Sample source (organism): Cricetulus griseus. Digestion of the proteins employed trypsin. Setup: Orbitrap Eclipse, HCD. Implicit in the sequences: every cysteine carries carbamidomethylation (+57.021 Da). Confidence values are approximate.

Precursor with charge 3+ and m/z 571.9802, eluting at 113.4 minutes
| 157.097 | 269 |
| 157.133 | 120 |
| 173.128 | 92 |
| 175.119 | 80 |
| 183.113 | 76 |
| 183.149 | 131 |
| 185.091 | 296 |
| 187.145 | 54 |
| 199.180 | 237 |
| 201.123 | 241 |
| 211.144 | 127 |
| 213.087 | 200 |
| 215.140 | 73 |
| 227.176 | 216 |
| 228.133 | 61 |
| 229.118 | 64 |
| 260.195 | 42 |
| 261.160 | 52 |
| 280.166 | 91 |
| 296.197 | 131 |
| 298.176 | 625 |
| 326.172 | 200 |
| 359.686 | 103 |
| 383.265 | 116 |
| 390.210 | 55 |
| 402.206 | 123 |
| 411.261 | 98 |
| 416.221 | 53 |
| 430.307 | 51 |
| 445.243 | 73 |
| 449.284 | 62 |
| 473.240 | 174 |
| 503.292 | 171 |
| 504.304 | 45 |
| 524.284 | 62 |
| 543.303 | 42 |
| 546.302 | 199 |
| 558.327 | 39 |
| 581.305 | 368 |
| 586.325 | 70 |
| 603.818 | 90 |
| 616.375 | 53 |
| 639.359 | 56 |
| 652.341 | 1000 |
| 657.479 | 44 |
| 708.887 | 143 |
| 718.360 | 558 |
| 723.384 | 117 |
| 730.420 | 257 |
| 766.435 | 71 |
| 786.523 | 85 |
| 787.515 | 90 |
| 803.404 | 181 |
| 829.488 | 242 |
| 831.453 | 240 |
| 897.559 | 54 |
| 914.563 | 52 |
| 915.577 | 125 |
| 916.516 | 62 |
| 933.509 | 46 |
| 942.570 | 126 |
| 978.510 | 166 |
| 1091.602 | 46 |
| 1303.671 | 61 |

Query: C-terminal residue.
Arginine (R).

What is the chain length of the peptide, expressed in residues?
The peptide is 15 residues long.

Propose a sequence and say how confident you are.
SPLIPDLFIHGFTTR 99%

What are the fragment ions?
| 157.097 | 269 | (a2)
| 157.133 | 120 | (?)
| 173.128 | 92 | (?)
| 175.119 | 80 | (y1)
| 183.113 | 76 | (?)
| 183.149 | 131 | (internal PL-CO)
| 185.091 | 296 | (b2)
| 187.145 | 54 | (?)
| 199.180 | 237 | (internal LI-CO)
| 201.123 | 241 | (internal DL-CO)
| 211.144 | 127 | (internal PL)
| 213.087 | 200 | (internal PD)
| 215.140 | 73 | (?)
| 227.176 | 216 | (internal LI)
| 228.133 | 61 | (?)
| 229.118 | 64 | (internal DL)
| 260.195 | 42 | (?)
| 261.160 | 52 | (internal LF)
| 280.166 | 91 | (b3-H2O)
| 296.197 | 131 | (?)
| 298.176 | 625 | (b3)
| 326.172 | 200 | (internal IPD)
| 359.686 | 103 | (y6^2)
| 383.265 | 116 | (a4)
| 390.210 | 55 | (?)
| 402.206 | 123 | (?)
| 411.261 | 98 | (b4)
| 416.221 | 53 | (y7^2)
| 430.307 | 51 | (?)
| 445.243 | 73 | (?)
| 449.284 | 62 | (?)
| 473.240 | 174 | (internal PDLF)
| 503.292 | 171 | (?)
| 504.304 | 45 | (?)
| 524.284 | 62 | (y4)
| 543.303 | 42 | (?)
| 546.302 | 199 | (y9^2)
| 558.327 | 39 | (?)
| 581.305 | 368 | (y5)
| 586.325 | 70 | (internal PDLFI)
| 603.818 | 90 | (y10^2)
| 616.375 | 53 | (?)
| 639.359 | 56 | (?)
| 652.341 | 1000 | (y11^2)
| 657.479 | 44 | (?)
| 708.887 | 143 | (y12^2)
| 718.360 | 558 | (y6)
| 723.384 | 117 | (internal PDLFIH)
| 730.420 | 257 | (?)
| 766.435 | 71 | (?)
| 786.523 | 85 | (?)
| 787.515 | 90 | (?)
| 803.404 | 181 | (?)
| 829.488 | 242 | (?)
| 831.453 | 240 | (y7)
| 897.559 | 54 | (?)
| 914.563 | 52 | (?)
| 915.577 | 125 | (?)
| 916.516 | 62 | (?)
| 933.509 | 46 | (?)
| 942.570 | 126 | (?)
| 978.510 | 166 | (y8)
| 1091.602 | 46 | (y9)
| 1303.671 | 61 | (y11)